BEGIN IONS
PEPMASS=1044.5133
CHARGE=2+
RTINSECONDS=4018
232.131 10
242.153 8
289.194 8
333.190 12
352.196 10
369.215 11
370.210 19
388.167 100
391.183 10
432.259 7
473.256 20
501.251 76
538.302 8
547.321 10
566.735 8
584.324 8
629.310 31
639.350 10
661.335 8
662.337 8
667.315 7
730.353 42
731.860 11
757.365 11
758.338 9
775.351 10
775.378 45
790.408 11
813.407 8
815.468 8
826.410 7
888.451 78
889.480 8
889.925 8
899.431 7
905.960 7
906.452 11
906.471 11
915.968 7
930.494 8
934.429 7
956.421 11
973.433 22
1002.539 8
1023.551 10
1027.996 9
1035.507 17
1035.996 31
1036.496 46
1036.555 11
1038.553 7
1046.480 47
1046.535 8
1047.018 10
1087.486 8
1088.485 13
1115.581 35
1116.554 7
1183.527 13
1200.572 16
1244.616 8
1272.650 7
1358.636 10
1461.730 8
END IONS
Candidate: C[Carbamidomethyl]VQIQTGE[Carbamidomethyl]NVLNENVWK
Posterior probability: 0.55
Alternative assignments: C[Carbamidomethyl]VQIQTGE[Carbamidomethyl]NLVNENVWK, probability 0.10
Annotated peaks under the best match: 333.19 (y2), 432.26 (y3), 1115.58 (y9), 388.17 (b3), 501.25 (b4), 629.31 (b5), 730.35 (b6), 973.43 (b8), 1087.49 (b9), 905.96 (y15-H2O²⁺), 906.45 (y15-NH3²⁺), 956.42 (b8-NH3), 473.26 (a4), 1035.51 (precursor-H2O²⁺), 1036.00 (precursor-NH3²⁺), 370.21 (internal QIQ), 1036.50 (precursor-NH3²⁺ isotope)

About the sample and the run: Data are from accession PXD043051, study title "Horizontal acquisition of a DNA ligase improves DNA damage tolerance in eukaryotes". Origin (species): Adineta vaga. Sample conditions: material: whole animal soluble protein extract. Cleaved with trypsin. Instrument for these spectra: timsTOF Pro.